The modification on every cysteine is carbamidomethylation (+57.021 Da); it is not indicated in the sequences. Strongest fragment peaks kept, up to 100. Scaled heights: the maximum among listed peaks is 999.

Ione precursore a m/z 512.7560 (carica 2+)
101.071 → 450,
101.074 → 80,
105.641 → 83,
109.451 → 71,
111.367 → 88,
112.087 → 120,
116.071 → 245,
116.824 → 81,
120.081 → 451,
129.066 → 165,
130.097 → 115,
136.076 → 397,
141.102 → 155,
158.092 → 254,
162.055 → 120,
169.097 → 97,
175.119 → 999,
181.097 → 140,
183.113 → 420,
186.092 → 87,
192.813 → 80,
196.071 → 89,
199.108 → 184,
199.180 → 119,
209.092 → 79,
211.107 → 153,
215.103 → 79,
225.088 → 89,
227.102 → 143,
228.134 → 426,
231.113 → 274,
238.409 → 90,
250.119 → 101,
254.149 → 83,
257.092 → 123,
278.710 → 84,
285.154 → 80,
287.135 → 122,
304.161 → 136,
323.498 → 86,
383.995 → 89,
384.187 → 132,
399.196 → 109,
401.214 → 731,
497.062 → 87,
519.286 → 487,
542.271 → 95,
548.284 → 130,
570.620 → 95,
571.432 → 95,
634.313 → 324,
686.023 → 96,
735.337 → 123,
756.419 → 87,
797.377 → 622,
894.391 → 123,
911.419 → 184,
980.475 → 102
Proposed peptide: LNYDGSSIR (prob. 99%)
Mass error: -1.0 ppm
Intensity explained: 38%
Measured neutral mass: 1023.497 Da
Annotation:
112.09,imm R-NH3
136.08,imm Y
158.09,y1-NH3
175.12,y1
211.11,b2-NH3
228.13,b2
399.20,y7++
519.29,y5
634.31,y6
797.38,y7
894.39,y8-NH3
911.42,y8

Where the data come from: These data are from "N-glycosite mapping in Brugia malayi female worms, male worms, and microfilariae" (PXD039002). Sampled organism(s): Brugia malayi. Sample conditions: material: whole worms; time: adult male; treatment: PNGase F deglycosylation in 18O water; extract: total tryptic peptides (no enrichment). For digestion, trypsin was used. Instrument: Q Exactive.